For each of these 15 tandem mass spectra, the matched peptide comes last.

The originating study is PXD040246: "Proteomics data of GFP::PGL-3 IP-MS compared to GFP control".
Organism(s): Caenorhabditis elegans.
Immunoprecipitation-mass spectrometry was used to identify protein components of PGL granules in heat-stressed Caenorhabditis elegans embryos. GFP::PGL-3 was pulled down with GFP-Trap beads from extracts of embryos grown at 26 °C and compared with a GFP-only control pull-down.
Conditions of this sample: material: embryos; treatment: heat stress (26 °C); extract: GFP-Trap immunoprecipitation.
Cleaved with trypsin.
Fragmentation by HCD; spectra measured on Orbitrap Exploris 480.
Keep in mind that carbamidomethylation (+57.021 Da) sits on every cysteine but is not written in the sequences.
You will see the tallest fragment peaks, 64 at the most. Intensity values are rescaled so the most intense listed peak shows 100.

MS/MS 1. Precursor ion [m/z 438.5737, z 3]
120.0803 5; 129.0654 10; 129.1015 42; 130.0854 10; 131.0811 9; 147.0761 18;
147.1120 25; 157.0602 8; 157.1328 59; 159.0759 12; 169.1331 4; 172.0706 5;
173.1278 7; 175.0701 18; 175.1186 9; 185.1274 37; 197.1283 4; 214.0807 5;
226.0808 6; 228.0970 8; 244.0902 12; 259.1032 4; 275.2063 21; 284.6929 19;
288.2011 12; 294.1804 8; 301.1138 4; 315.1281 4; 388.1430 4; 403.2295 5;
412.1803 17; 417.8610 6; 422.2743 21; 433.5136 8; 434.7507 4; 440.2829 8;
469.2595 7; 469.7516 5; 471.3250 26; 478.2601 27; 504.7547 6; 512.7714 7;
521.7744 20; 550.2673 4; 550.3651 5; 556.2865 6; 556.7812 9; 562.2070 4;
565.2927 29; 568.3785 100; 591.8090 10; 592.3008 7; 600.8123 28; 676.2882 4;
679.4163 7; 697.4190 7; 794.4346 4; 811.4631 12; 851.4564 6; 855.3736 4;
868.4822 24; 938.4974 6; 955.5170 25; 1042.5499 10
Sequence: IASSSGNEPPVKK
Reliability: 99%
Mass error: +0.4 ppm | Protein: Nucleolar protein dao-5 (dao-5, Q9XVS4) | Neutral mass: 1312.699 Da
Ions assigned: y1 (147.1120) | y2 (275.2063) | y4 (471.3250) | y5 (568.3785) | y5(2+) (284.6929) | y6 (697.4190) | y7 (811.4631) | y8 (868.4822) | y8(2+) (434.7507) | y9 (955.5170) | y9(2+) (478.2601) | y10 (1042.5499) | y10(2+) (521.7744) | y11(2+) (565.2927) | y12(2+) (600.8123) | b2 (185.1274) | y1-H2O (129.1015) | y1-NH3 (130.0854) | y6-H2O (679.4163) | y7-NH3 (794.4346) | y8-NH3 (851.4564) | y9-NH3 (938.4974) | y9-H2O(2+) (469.2595) | y9-NH3(2+) (469.7516) | y10-H2O(2+) (512.7714) | y11-H2O(2+) (556.2865) | y11-NH3(2+) (556.7812) | y12-H2O(2+) (591.8090) | y12-NH3(2+) (592.3008) | a2 (157.1328) | internal-AS-CO (131.0811) | internal-SS-CO (147.0761) | internal-SS-H2O (157.0602) | internal-AS (159.0759) | internal-PV-CO (169.1331) | internal-GN (172.0706) | internal-SS (175.0701) | internal-PV (197.1283) | internal-NE-H2O (226.0808) | internal-NE (244.0902) | internal-SGN (259.1032) | internal-PPV (294.1804) | internal-GNE (301.1138) | internal-SGNE (388.1430) | internal-PPVK (422.2743)

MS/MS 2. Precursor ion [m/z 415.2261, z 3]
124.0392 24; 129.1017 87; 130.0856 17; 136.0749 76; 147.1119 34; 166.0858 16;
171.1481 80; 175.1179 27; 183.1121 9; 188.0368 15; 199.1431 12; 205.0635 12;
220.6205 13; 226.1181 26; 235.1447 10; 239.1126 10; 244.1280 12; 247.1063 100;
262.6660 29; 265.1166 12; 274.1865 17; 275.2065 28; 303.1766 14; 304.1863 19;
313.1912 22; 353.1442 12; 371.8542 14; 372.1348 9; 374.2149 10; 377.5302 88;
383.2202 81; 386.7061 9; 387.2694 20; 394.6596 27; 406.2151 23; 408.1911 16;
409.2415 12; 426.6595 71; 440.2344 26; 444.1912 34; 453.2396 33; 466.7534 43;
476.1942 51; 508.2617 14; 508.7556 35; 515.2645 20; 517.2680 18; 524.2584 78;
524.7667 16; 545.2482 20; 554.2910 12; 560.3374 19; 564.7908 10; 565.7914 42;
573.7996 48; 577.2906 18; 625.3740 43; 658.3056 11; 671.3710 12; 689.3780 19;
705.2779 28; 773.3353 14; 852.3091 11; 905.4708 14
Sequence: IPQSQLHHAGR
Reliability: 90%
Mass error: -1.3 ppm | Protein: Basement membrane proteoglycan (unc-52, Q06561) | Neutral mass: 1242.656 Da
Ions assigned: y1 (175.1179) | y3 (303.1766) | y4 (440.2344) | y4(2+) (220.6205) | y5 (577.2906) | y8 (905.4708) | y8(2+) (453.2396) | y9(2+) (517.2680) | y10(2+) (565.7914) | y10(3+) (377.5302) | b5 (554.2910) | y9-H2O(2+) (508.2617) | y9-NH3(2+) (508.7556)

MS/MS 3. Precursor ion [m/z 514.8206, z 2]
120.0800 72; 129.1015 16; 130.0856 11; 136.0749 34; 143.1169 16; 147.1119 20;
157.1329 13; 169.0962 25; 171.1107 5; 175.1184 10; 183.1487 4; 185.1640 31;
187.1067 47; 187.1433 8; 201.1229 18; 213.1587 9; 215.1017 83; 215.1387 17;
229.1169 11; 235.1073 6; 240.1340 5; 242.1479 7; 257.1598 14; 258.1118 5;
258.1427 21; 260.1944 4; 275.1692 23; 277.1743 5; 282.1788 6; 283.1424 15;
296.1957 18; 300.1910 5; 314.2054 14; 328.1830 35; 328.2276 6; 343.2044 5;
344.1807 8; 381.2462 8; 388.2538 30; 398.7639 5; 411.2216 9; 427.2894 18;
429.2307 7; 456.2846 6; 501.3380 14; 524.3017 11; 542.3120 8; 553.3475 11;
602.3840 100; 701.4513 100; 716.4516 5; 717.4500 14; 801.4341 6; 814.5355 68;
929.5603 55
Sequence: VDIVTLLQK
Reliability: 99%
Mass error: -1.1 ppm | Protein: Serine/threonine-protein phosphatase 4 regulatory subunit 3-like central domain-containing protein (smk-1, H2KYN6) | Neutral mass: 1027.627 Da
Ions assigned: y1 (147.1119) | y2 (275.1692) | y3 (388.2538) | y4 (501.3380) | y5 (602.3840) | y6 (701.4513) | y7 (814.5355) | y8 (929.5603) | b2 (215.1017) | b3 (328.1830) | y1-H2O (129.1015) | y1-NH3 (130.0856) | y2-H2O (257.1598) | y2-NH3 (258.1427) | y7-H2O(2+) (398.7639) | a2 (187.1067) | a3 (300.1910) | internal-IV-CO (185.1640) | internal-TL-CO (187.1433) | internal-VT (201.1229) | internal-IV (213.1587) | internal-TL (215.1387) | internal-DI (229.1169) | internal-LQ (242.1479) | internal-IVT-H2O (296.1957) | internal-IVT (314.2054) | internal-IVTL (427.2894) | internal-DIVT (429.2307)

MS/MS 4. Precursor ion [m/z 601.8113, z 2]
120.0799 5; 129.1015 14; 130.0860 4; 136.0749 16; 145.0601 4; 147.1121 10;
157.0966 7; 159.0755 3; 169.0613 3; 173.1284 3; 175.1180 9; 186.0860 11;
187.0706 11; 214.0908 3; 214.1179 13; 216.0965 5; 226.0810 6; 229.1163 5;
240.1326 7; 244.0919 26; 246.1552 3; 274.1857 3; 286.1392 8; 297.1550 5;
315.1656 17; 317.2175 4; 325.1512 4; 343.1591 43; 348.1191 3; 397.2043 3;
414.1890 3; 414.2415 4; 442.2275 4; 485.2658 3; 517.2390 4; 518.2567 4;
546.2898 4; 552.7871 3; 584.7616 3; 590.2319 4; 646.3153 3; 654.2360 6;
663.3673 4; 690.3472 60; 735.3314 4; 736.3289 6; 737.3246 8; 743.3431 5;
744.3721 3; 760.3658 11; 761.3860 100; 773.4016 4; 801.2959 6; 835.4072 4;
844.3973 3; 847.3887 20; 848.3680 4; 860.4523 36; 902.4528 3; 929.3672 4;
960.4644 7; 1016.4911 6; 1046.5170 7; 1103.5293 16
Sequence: VGGEVASGNSVAR
Reliability: 99%
Mass error: +2.4 ppm | Protein: Serine/threonine-protein kinase tousled-like 1 (tlk-1, P34314) | Neutral mass: 1201.608 Da
Ions assigned: y1 (175.1180) | y2 (246.1552) | y5 (546.2898) | y7 (690.3472) | y8 (761.3860) | y9 (860.4523) | y11 (1046.5170) | y12 (1103.5293) | b2 (157.0966) | b3 (214.1179) | b4 (343.1591) | b5 (442.2275) | y4-H2O (414.2415) | b4-H2O (325.1512) | a2 (129.1015) | a4 (315.1656) | internal-SG (145.0601) | internal-AS (159.0755) | internal-GE-H2O (169.0613) | internal-GE (187.0706) | internal-ASG (216.0965) | internal-GGE-H2O (226.0810) | internal-EV (229.1163) | internal-GGE (244.0919) | internal-GEV (286.1392)

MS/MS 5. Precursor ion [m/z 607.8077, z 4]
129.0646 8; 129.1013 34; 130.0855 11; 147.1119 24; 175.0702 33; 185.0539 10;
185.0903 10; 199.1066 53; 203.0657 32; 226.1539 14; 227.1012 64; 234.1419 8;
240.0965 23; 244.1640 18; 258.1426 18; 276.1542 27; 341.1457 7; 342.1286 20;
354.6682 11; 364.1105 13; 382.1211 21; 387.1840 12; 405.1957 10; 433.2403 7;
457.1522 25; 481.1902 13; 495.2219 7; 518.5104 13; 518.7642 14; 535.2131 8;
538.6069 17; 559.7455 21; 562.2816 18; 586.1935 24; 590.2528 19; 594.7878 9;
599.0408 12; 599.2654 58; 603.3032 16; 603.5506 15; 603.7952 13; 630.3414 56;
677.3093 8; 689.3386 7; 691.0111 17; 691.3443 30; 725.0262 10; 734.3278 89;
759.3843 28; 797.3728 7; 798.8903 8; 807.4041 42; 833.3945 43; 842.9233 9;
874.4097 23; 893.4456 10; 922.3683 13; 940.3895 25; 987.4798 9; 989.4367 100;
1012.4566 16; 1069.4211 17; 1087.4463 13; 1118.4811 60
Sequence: QQTPSTTAPAKQEENKQSETPK
Reliability: 90%
Mass error: +5.7 ppm | Protein: Nuclear Pore complex Protein (npp-9, Q86G90) | Neutral mass: 2427.202 Da
Ions assigned: y1 (147.1119) | y2 (244.1640) | y6 (689.3386) | y14(2+) (807.4041) | y14(3+) (538.6069) | y15(2+) (842.9233) | y15(3+) (562.2816) | y16(2+) (893.4456) | y18(2+) (987.4798) | y19(3+) (691.0111) | y19(4+) (518.5104) | y1-H2O (129.1013) | y1-NH3 (130.0855) | y2-H2O (226.1539) | y14-NH3(2+) (798.8903) | b2-NH3 (240.0965) | b3-NH3 (341.1457) | b8-H2O (797.3728) | parent-H2O(4+) (603.3032) | y19(4+) iso1 (518.7642) | parent-H2O(4+) iso1 (603.5506) | y19(3+) iso1 (691.3443)

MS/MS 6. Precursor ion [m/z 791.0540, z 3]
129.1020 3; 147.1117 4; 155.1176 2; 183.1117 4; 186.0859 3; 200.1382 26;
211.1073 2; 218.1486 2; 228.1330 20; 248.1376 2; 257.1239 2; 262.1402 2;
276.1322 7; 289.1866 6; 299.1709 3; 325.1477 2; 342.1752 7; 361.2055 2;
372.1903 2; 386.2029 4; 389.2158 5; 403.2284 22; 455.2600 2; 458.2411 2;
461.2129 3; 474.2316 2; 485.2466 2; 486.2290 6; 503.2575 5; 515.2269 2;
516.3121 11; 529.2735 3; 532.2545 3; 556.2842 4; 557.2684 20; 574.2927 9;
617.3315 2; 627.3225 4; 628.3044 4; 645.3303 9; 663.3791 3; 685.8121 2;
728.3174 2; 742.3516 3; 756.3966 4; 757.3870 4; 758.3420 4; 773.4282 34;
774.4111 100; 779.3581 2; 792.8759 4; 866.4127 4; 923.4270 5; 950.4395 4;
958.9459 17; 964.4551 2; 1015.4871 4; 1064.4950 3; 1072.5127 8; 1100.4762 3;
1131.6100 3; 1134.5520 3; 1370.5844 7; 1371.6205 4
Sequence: NLNIANFTIGNVDKEHDDVDK
Reliability: 99%
Mass error: -2.1 ppm | Protein: F-box domain-containing protein (pes-2.1, G5ECQ5) | Neutral mass: 2370.140 Da
Ions assigned: y1 (147.1117) | y2 (262.1402) | y3 (361.2055) | y6 (728.3174) | y9 (1100.4762) | y12(2+) (685.8121) | y13(2+) (742.3516) | y14(2+) (792.8759) | y15(2+) (866.4127) | y16(2+) (923.4270) | y17(2+) (958.9459) | y18(2+) (1015.4871) | y19(2+) (1072.5127) | b2 (228.1330) | b3 (342.1752) | b4 (455.2600) | y1-H2O (129.1020) | y17-NH3(2+) (950.4395) | b2-NH3 (211.1073) | b3-NH3 (325.1477) | a2 (200.1382) | internal-NIA (299.1709) | internal-TIGN (386.2029)

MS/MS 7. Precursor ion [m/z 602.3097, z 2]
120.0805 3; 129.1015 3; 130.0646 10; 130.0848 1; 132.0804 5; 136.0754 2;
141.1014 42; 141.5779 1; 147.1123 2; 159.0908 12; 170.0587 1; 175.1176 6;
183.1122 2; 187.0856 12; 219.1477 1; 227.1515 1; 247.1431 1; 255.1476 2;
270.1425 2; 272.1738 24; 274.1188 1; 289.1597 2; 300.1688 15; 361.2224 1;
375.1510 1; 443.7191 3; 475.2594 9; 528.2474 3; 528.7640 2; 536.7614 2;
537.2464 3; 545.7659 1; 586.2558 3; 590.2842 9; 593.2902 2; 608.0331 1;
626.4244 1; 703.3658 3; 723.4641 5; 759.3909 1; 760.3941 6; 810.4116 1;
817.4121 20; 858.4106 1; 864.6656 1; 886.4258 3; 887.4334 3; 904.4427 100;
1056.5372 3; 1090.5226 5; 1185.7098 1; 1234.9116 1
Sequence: LWSGGLDNSVR
Reliability: 99%
Mass error: +0.4 ppm | Protein: Transcription factor unc-37 (unc-37, O02482) | Neutral mass: 1202.605 Da
Ions assigned: y1 (175.1176) | y4 (475.2594) | y5 (590.2842) | y6 (703.3658) | y7 (760.3941) | y8 (817.4121) | y9 (904.4427) | y10 (1090.5226) | y10(2+) (545.7659) | b2 (300.1688) | y9-H2O (886.4258) | y9-H2O(2+) (443.7191) | y10-H2O(2+) (536.7614) | y10-NH3(2+) (537.2464) | a2 (272.1738) | internal-WS (274.1188) | imm W (159.0908)

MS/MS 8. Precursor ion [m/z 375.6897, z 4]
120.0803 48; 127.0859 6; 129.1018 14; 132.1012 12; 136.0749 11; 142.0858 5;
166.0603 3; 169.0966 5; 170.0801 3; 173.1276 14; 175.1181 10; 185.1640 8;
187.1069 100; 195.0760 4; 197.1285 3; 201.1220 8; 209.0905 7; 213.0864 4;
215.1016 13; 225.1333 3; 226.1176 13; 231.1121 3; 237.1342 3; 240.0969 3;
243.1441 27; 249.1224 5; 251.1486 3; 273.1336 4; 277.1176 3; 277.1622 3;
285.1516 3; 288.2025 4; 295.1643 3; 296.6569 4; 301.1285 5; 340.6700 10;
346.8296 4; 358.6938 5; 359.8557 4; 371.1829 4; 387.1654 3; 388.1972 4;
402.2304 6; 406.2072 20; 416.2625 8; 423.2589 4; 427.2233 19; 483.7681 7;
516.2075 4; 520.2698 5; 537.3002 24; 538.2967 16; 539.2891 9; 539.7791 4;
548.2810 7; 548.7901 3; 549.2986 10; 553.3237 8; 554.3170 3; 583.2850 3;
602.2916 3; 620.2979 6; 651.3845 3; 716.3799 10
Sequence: QEFEIHYHQIR
Reliability: 99%
Mass error: -1.3 ppm | Protein: DUF4476 domain-containing protein (CELE_R148.3, Q8ITY8) | Neutral mass: 1498.730 Da
Ions assigned: y1 (175.1181) | y2 (288.2025) | y3 (416.2625) | y4 (553.3237) | y4(2+) (277.1622) | y5 (716.3799) | y5(2+) (358.6938) | y6(2+) (427.2233) | y6(3+) (285.1516) | y7(2+) (483.7681) | y8(2+) (548.2810) | y8-NH3(2+) (539.7791) | b2-H2O (240.0969) | b3-H2O (387.1654) | b4-H2O (516.2075) | parent-H2O(4+) (371.1829) | imm F (120.0803) | imm Y (136.0749)

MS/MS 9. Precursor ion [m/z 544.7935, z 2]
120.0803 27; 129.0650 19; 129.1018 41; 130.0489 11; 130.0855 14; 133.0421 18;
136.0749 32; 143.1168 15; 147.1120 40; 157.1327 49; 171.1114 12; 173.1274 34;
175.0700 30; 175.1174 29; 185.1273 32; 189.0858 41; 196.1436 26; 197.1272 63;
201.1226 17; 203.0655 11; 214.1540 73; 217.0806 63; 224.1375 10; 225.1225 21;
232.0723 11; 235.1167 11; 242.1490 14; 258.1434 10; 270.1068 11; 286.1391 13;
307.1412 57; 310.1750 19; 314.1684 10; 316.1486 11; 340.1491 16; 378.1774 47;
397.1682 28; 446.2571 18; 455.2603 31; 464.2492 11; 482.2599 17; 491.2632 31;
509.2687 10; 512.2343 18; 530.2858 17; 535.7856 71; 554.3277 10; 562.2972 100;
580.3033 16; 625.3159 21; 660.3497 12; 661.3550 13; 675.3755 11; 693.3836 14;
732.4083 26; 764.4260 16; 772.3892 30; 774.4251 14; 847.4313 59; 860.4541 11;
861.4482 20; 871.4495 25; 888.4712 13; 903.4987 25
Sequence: QIDGIALACK
Reliability: 99%
Mass error: +2.6 ppm | Protein: N-acetyltransferase domain-containing protein (anat-1, G5EDH7) | Neutral mass: 1087.572 Da
Ions assigned: y1 (147.1120) | y2 (307.1412) | y3 (378.1774) | y4 (491.2632) | y5 (562.2972) | y6 (675.3755) | y7 (732.4083) | y8 (847.4313) | b2 (242.1490) | y1-H2O (129.1018) | y1-NH3 (130.0855) | b2-H2O (224.1375) | b2-NH3 (225.1225) | b3-NH3 (340.1491) | b4-NH3 (397.1682) | b5-H2O (509.2687) | b6-H2O (580.3033) | b7-H2O (693.3836) | b8-H2O (764.4260) | a2 (214.1540) | parent-H2O(2+) (535.7856) | internal-GI-CO (143.1168) | internal-IA-CO (157.1327) | internal-GI (171.1114) | internal-IA (185.1273) | internal-AC (232.0723) | internal-IDG (286.1391) | imm C(cam) (133.0421)

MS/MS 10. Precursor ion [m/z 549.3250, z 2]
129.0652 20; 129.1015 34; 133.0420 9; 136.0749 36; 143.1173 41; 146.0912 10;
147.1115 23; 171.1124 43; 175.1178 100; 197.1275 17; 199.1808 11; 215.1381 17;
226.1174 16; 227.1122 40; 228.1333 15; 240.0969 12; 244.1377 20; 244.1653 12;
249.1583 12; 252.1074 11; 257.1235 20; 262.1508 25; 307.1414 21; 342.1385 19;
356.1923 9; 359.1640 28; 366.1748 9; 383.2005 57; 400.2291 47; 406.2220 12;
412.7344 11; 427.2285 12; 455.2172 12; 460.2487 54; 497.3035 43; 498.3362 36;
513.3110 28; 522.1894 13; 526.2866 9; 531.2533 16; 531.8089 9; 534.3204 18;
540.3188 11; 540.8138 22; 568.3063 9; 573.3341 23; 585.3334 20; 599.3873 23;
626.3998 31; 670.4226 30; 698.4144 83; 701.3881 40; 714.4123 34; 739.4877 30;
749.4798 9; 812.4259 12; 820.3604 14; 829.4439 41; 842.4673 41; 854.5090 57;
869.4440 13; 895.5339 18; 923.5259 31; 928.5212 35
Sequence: SRDIIIPQR
Reliability: 99%
Mass error: +0.1 ppm | Protein: K Homology domain-containing protein (vgln-1, Q17832) | Neutral mass: 1096.635 Da
Ions assigned: y1 (175.1178) | y3 (400.2291) | y4 (513.3110) | y5 (626.3998) | y6 (739.4877) | y7 (854.5090) | b2 (244.1377) | b3 (359.1640) | b5 (585.3334) | b6 (698.4144) | b8 (923.5259) | y3-NH3 (383.2005) | b2-NH3 (227.1122) | b3-NH3 (342.1385) | b4-NH3 (455.2172) | b5-NH3 (568.3063) | a6 (670.4226) | a8 (895.5339) | parent-H2O(2+) (540.3188) | parent-NH3(2+) (540.8138) | internal-PQ (226.1174)

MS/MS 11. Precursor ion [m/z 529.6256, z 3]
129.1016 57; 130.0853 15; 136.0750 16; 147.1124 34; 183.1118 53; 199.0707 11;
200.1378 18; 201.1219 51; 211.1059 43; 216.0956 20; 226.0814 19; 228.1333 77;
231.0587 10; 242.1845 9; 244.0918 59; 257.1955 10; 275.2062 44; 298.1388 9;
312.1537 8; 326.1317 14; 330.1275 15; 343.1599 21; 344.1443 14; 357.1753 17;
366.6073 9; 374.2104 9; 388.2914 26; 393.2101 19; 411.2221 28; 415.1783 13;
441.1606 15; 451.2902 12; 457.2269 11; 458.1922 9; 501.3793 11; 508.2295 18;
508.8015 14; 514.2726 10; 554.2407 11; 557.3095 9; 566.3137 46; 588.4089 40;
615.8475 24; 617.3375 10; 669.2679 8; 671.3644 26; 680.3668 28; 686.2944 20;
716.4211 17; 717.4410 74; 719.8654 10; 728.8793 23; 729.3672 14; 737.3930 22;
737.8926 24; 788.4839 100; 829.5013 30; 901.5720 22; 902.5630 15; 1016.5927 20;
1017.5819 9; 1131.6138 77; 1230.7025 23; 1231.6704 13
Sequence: LNEVDDLAESLIKK
Reliability: 99%
Mass error: -0.8 ppm | Protein: Proteasome component Ecm29 N-terminal domain-containing protein (ecps-1, Q18983) | Neutral mass: 1585.855 Da
Ions assigned: y1 (147.1124) | y2 (275.2062) | y3 (388.2914) | y4 (501.3793) | y5 (588.4089) | y6 (717.4410) | y7 (788.4839) | y8 (901.5720) | y8(2+) (451.2902) | y9 (1016.5927) | y9(2+) (508.8015) | y10 (1131.6138) | y10(2+) (566.3137) | y11 (1230.7025) | y11(2+) (615.8475) | y12(2+) (680.3668) | y13(2+) (737.3930) | b2 (228.1333) | b3 (357.1753) | b6 (686.2944) | y1-H2O (129.1016) | y1-NH3 (130.0853) | y2-H2O (257.1955) | y10-H2O(2+) (557.3095) | y12-H2O(2+) (671.3644) | y13-NH3(2+) (728.8793) | b2-NH3 (211.1059) | b5-NH3 (554.2407) | b6-NH3 (669.2679) | a2 (200.1378) | internal-SL-H2O (183.1118) | internal-SL (201.1219) | internal-NE-CO (216.0956) | internal-NE-H2O (226.0814) | internal-DD (231.0587) | internal-IK (242.1845) | internal-NE (244.0918) | internal-EVD-H2O (326.1317) | internal-VDD (330.1275) | internal-NEV (343.1599) | internal-EVD (344.1443) | internal-DDLA (415.1783) | y13(2+) iso1 (737.8926)

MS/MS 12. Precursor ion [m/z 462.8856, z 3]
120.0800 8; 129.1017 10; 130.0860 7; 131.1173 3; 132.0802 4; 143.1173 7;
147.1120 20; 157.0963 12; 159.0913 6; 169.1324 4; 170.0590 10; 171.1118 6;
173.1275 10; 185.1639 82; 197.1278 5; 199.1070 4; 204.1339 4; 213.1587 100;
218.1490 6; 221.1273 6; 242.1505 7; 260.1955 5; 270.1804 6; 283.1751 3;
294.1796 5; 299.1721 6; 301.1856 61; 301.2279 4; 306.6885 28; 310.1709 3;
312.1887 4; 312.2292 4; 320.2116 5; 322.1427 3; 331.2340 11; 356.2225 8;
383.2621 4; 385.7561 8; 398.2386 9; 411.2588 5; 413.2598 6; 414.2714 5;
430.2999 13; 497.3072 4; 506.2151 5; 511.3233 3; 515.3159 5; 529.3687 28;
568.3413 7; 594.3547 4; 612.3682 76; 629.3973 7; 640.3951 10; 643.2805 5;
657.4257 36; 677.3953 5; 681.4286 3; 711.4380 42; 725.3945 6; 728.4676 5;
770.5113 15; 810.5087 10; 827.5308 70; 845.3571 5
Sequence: WELIAMHSEDR
Reliability: 90%
Mass error: -3.5 ppm | Protein: TBC1 domain family member 23 (tbc-1, Q93534) | Neutral mass: 1385.635 Da
Ions assigned: y4 (506.2151) | y5 (643.2805) | y5(2+) (322.1427) | y7 (845.3571) | imm W (159.0913)

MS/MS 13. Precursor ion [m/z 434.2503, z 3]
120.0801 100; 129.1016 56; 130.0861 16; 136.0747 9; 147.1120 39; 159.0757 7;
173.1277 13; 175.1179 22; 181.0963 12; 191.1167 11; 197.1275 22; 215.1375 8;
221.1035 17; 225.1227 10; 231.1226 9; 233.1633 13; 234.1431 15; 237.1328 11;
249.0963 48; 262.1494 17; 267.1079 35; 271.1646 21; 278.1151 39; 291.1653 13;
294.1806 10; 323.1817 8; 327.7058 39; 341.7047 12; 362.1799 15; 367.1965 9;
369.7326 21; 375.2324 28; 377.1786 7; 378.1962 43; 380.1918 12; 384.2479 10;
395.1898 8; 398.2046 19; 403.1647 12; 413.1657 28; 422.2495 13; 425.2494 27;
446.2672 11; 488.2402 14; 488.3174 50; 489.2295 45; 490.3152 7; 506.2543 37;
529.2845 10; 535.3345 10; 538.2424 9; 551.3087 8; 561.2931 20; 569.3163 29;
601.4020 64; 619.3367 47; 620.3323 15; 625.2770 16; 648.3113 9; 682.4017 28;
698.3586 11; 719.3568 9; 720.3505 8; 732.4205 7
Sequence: GKHVFILQSGSK
Reliability: 99%
Mass error: -0.7 ppm | Protein: Ribose-phosphate pyrophosphokinase N-terminal domain-containing protein (CELE_W04G3.5, Q23166) | Neutral mass: 1299.729 Da
Ions assigned: y1 (147.1120) | y2 (234.1431) | y3 (291.1653) | y4 (378.1962) | y5 (506.2543) | y6 (619.3367) | y7 (732.4205) | b3 (323.1817) | b4 (422.2495) | b5 (569.3163) | b6 (682.4017) | b6(2+) (341.7047) | y1-H2O (129.1016) | y1-NH3 (130.0861) | y5-H2O (488.2402) | y5-NH3 (489.2295) | b5-H2O (551.3087) | imm F (120.0801)

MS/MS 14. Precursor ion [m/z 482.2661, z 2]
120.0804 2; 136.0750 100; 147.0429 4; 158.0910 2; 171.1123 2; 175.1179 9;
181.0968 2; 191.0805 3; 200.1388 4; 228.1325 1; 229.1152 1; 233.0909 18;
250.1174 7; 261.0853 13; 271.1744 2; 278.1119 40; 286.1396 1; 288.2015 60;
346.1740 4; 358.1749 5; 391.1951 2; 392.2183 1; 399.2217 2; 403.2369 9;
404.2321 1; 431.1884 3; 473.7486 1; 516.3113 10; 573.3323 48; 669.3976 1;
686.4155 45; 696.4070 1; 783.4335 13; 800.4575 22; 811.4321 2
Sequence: YNLGLDIR
Reliability: 99%
Mass error: -0.9 ppm | Protein: Glutamate dehydrogenase (gdh-1, Q23621) | Neutral mass: 962.518 Da
Ions assigned: y1 (175.1179) | y2 (288.2015) | y4 (516.3113) | y5 (573.3323) | y6 (686.4155) | y7 (800.4575) | b2 (278.1119) | b3 (391.1951) | y1-NH3 (158.0910) | y2-NH3 (271.1744) | y7-NH3 (783.4335) | y7-NH3(2+) (392.2183) | b2-NH3 (261.0853) | b4-NH3 (431.1884) | a2 (250.1174) | parent-NH3(2+) (473.7486) | internal-LG (171.1123) | internal-NL-CO (200.1388) | internal-NL (228.1325) | internal-LD (229.1152) | internal-GLD (286.1396) | internal-LGLD (399.2217) | imm Y (136.0750)

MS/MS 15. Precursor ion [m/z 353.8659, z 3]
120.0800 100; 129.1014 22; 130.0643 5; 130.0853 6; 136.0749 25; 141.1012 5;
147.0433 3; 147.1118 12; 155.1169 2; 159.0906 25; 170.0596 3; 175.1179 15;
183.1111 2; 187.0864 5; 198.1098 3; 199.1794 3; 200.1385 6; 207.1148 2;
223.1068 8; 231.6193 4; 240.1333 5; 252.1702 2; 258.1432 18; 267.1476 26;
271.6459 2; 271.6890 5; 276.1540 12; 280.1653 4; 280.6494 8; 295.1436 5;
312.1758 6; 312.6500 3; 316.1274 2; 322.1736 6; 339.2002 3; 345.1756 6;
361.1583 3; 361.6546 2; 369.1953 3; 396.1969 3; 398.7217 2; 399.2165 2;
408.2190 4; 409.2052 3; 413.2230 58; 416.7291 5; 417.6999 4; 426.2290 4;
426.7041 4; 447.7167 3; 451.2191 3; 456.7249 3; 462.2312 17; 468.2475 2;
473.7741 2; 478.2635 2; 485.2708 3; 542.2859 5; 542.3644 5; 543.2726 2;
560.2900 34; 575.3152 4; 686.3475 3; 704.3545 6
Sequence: NLKELWEK
Reliability: 99%
Mass error: -0.2 ppm | Protein: 26S proteasome non-ATPase regulatory subunit 13 (rpn-9, Q22253) | Neutral mass: 1058.576 Da
Ions assigned: y1 (147.1118) | y2 (276.1540) | y3 (462.2312) | y3(2+) (231.6193) | y4 (575.3152) | y5 (704.3545) | y6(2+) (416.7291) | b4 (485.2708) | y1-H2O (129.1014) | y1-NH3 (130.0853) | y2-H2O (258.1432) | y3-NH3(2+) (223.1068) | y5-H2O (686.3475) | y6-NH3(2+) (408.2190) | b3-NH3 (339.2002) | a2 (200.1385) | imm W (159.0906)